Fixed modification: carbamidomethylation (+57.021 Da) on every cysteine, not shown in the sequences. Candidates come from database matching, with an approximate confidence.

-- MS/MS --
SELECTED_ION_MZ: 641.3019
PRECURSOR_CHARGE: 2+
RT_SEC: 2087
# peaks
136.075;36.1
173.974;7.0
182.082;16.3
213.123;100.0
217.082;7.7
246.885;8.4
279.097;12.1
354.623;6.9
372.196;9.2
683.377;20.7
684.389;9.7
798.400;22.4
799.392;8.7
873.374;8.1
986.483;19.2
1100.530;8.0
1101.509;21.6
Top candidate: KGDAPTIDTSNY
Conf.: 90%
PTMs: none
Chemical formula: C54H84N14O22
Theoretical neutral mass: 1280.5885 Da
Precursor mass error: +0.6 ppm
Matched intensity: 44%
Bond coverage: 4 of 11
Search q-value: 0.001
Source protein: Crh-like protein (AO090005001090, Q2UQV1)
Protein positions: 78-89
Taxon: Aspergillus oryzae
Order not shown by the fragments: K1-I7, T9-S10
Matched peaks: 136.075 [imm(Y)] | 798.400 [b8] | 683.377 [b7] | 986.483 [b10] | 182.082 [y1] | 279.097 [y2-NH3] | 1100.530 [b11] | 217.082 [int DT]

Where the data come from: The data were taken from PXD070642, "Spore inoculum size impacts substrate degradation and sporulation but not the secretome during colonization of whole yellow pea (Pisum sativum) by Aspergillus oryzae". Species listed for the study: Lathyrus oleraceus and Aspergillus oryzae RIB40. The sample: material: aqueous extract of colonized pea; time: 7 days; medium: whole yellow pea (solid-state fermentation). Proteolytic enzyme: trypsin. Instrument for these spectra: Orbitrap Exploris 480.